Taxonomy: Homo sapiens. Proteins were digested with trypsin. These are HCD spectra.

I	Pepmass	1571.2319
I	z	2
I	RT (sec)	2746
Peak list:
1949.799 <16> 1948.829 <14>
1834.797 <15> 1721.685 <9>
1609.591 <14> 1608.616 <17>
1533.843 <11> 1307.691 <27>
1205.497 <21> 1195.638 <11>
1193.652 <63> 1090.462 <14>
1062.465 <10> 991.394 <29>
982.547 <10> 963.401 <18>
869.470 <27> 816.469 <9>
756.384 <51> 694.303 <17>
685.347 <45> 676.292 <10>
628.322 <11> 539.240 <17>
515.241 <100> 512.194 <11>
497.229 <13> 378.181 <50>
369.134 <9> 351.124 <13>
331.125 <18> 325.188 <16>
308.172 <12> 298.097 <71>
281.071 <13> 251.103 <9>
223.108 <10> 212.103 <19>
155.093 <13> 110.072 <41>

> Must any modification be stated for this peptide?
Yes, it is modified: carbamidomethylation on C7, carbamidomethylation on C11 and carbamidomethylation on C25.

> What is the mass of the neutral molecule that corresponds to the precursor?
By the relation M = (m/z − 1.00728) × 2, M is 3140.449 Da.

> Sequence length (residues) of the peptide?
Number of residues: 27.

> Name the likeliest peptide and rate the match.
SYSENLC[Carbamidomethyl]HVDC[Carbamidomethyl]QDLLNPNLLAGIHC[Carbamidomethyl]AK
Reliability: 99%

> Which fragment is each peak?
ion	m/z
imm. H	110.07
int. NP	212.10
a2	223.11
b2	251.10
int. C[Carbamidomethyl]H	298.10
int. GIH	308.17
int. LNP	325.19
int. SEN	331.13
int. HC[Carbamidomethyl]A	369.13
y3	378.18
y4-H2O	497.23
int. C[Carbamidomethyl]HVD	512.19
y4	515.24
y5	628.32
b6-H2O	676.29
y6	685.35
b6	694.30
y7	756.38
y8	869.47
a8	963.40
y9	982.55
b8	991.39
a9	1062.47
b9	1090.46
y11	1193.65
b10	1205.50
y12	1307.69
y14	1533.84
b13	1608.62
b14	1721.69
b15	1834.80
b16	1948.83